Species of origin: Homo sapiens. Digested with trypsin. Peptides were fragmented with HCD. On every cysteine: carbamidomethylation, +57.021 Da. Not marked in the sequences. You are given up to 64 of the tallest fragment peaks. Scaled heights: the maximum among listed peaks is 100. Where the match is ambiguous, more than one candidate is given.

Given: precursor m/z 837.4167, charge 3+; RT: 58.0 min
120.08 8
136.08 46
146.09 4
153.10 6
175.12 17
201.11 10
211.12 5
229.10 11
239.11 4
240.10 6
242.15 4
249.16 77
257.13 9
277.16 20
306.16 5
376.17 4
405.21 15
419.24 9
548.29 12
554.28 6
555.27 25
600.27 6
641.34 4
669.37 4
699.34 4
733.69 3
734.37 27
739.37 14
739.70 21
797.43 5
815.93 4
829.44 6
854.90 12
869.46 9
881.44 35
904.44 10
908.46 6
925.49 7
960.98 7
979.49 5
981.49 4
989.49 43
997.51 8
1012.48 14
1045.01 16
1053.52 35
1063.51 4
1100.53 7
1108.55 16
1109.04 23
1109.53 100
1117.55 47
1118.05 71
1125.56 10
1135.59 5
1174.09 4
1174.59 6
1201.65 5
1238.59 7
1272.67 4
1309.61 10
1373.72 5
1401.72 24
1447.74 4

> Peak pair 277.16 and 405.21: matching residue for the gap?
The observed gap, 128.05, agrees with the residue mass of glutamine (Q), 128.06.

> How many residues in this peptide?
A total of 20 residues.

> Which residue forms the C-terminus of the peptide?
Arginine, symbol R.

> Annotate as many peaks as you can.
{"y1 +R": 175.12, "y2 +M": 306.16, "y3 +I": 419.24, "y4 +E": 548.29, "y5 +W": 734.37, "y6 +F": 881.44, "y7 +M": 1012.48, "y8 +P": 1109.53, "y8++": 555.27, "y10 +AE": 1309.61, "y13++ +RQD": 854.90, "y14++ +V": 904.44, "y15++ +L": 960.98, "y16++ +G": 989.49, "y17++ +Q": 1053.52, "y18++ +Q": 1117.55, "y19++ +I": 1174.09, "b2 +YI": 277.16, "b3 +Q": 405.21, "b11": 1272.67, "b12 +E": 1401.72, "y17-NH3++": 1045.01, "y18-H2O++": 1108.55, "y18-NH3++": 1109.04, "a2": 249.16, "a12": 1373.72, "internal PM-CO": 201.11, "internal PM": 229.10, "internal IQ": 242.15, "internal QQ": 257.13, "internal PMF": 376.17, "immonium F": 120.08, "immonium Y": 136.08, "y18++ M+1": 1118.05, "y19++ M+1": 1174.59}

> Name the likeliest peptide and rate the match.
YIQQGLVRQDAEPMFWEIMR
Probability: 99%

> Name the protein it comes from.
Guanine nucleotide exchange factor for Rab-3A (RAB3IL1, Q8TBN0), residues 346 to 365.

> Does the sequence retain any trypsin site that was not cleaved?
missed=1; after R8.

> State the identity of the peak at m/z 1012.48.
m/z 1012.48 is labelled y7, which refers to the last 7 residues (MFWEIMR), charge 1+.

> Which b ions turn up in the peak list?
b2, b3, b11 and b12.